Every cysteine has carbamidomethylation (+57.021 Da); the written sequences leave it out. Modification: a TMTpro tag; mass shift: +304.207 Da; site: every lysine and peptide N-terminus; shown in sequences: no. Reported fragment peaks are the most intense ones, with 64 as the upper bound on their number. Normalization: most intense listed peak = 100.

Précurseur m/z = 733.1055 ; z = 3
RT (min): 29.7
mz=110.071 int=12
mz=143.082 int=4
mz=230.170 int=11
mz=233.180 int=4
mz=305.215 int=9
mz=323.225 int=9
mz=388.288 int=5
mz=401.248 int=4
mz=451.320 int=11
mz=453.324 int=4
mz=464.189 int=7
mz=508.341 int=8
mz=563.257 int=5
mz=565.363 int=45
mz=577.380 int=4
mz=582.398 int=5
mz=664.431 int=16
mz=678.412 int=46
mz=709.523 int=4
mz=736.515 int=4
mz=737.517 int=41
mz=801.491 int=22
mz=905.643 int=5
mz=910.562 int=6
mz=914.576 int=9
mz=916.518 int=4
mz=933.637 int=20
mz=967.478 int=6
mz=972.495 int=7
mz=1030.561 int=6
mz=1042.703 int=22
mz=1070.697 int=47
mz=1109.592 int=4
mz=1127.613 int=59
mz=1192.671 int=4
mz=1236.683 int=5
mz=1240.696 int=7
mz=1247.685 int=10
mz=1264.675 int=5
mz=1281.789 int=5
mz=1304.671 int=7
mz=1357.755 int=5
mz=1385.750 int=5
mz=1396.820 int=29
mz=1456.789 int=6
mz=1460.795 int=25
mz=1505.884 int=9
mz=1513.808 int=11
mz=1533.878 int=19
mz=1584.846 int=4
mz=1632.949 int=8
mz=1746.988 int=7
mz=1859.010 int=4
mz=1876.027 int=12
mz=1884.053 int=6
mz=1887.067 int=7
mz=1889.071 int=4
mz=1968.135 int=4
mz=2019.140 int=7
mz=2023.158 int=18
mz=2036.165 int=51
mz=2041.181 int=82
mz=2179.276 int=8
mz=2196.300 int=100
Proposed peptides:
* KPVHPNDHVNK [99%]
Theoretical neutral mass: 2196.2949 Da; Intensity explained: 47%; Backbone bonds with an ion: 9 of 10; Protein's organism: Rattus norvegicus; Order taken from the database: P2-V3
Peak assignments: 1127.613 y(7) | 1070.697 b(4) | 565.363 y(2) | 737.517 b(1) | 1396.820 b(7) | 1460.795 y(10) | 1042.703 a(4) | 801.491 y(4) | 933.637 b(3) | 1533.878 b(8) | 664.431 y(3) | 110.071 H immonium | 451.320 y(1) | 1505.884 a(8) | 305.215 whole tag | 1632.949 b(9) | 1746.988 b(10) | 464.189 int(HPND) | 1030.561 y(6) | 563.257 int(PNDHV) | 1281.789 b(6) | 1264.675 y(8) | 905.643 a(3) | 709.523 a(1) | 401.248 y(4) 2+ | 916.518 y(5)

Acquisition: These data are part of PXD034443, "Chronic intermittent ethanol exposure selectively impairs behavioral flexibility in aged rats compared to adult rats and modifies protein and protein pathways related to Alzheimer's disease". Sample species: Rattus norvegicus. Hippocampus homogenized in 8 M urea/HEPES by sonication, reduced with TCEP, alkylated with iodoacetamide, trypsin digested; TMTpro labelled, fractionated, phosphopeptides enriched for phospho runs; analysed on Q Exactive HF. Conditions of this sample: material: hippocampus; time: young adult (8 weeks old at start); tmt mix: ethanol gavage and water gavage rats; fraction: 11. The protease used was trypsin. Note that the instrument was Q Exactive HF.